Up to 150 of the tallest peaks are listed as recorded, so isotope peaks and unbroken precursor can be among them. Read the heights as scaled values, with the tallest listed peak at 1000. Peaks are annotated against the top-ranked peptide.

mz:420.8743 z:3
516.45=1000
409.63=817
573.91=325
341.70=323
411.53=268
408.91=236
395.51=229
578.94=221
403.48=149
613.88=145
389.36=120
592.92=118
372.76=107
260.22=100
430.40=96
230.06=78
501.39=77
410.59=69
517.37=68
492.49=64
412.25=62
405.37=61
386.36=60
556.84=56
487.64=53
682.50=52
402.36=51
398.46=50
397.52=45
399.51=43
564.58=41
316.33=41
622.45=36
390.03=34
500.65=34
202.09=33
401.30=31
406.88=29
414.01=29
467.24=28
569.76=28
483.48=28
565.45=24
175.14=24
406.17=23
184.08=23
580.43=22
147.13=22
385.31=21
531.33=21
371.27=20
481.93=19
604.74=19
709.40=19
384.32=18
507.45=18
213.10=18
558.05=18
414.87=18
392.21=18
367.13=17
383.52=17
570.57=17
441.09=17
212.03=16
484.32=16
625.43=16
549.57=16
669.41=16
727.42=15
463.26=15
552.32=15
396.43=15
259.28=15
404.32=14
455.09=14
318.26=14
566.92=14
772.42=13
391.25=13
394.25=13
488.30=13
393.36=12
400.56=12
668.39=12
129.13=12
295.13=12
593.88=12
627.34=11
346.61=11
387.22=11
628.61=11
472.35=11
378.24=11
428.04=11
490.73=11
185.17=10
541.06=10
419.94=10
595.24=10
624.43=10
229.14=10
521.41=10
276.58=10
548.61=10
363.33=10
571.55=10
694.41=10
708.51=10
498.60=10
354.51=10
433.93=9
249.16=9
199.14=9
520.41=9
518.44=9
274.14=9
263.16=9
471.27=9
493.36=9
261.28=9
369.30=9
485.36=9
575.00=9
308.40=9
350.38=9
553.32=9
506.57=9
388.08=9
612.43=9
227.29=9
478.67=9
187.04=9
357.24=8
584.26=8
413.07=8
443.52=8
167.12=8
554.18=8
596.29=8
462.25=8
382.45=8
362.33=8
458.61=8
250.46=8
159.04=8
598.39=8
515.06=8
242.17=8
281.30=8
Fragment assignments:
y(1)	147.13
a(2)	202.09
b(2)	230.06
y(2)	260.22
y(3)-H2O	371.27
y(6)++ or b(7)++	372.76
y(3)	389.36
y(7)++	430.40
b(9)++	501.39
y(9)++	516.45
y(10)++	573.91
What it could be:
1) NDGDDLNKEIK - 0.99
Chemical formula: C51H85N15O22
Theoretical neutral mass: 1259.5994 Da
Matched intensity: 29%
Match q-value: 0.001
Precursor neutral mass: 1259.601 Da

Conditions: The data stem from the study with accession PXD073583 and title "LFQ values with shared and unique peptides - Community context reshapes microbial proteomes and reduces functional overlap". Experimental condition: medium: YCFA medium. The peptides result from digestion with trypsin. The spectra were recorded with CID fragmentation. Expect fragment mass errors of up to 0.5 m/z.